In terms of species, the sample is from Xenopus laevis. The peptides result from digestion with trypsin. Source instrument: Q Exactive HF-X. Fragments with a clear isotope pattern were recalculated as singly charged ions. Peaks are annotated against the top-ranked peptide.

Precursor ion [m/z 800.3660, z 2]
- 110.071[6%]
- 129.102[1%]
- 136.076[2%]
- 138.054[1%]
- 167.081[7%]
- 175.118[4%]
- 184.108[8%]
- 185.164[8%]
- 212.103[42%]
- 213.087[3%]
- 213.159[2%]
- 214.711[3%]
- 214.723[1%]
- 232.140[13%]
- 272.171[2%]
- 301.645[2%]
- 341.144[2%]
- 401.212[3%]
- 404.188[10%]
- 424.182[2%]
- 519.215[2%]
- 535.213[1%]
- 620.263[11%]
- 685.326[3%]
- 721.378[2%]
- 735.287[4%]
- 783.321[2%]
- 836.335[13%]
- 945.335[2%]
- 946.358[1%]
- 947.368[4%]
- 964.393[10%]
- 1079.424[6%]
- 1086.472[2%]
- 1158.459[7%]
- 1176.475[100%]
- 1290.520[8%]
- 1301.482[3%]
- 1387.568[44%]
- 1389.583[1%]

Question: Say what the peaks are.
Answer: 175.118 y1 +R, 232.140 y2 +G, 404.188 y4 +GD, 519.215 y5 +N(+0.98), 620.263 y6 +T, 735.287 y7 +D, 836.335 y8 +T, 964.393 y9 +Q, 1079.424 y10 +D, 1176.475 y11 +P, 1290.520 y12 +N, 1387.568 y13 +P, 213.159 b2 +LV, 947.368 y9-NH3, 1158.459 y11-H2O, 185.164 a2, 184.108 internal PN-CO, 212.103 internal PN, 213.087 internal PD, 341.144 internal PDQ, 424.182 internal PNPD

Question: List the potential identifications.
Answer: LVPNPDQTDTN(+0.98)GDGR
Chance of being right: 0.99
Alternative assignments: n/a

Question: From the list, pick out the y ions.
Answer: y1, y2, y4, y5, y6, y7, y8, y9, y10, y11, y12 and y13.

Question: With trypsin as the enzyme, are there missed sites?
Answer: No.

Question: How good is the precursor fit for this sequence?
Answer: Since the calculated m/z is 800.3659, the error works out to +0.1 ppm.

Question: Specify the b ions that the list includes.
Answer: b2.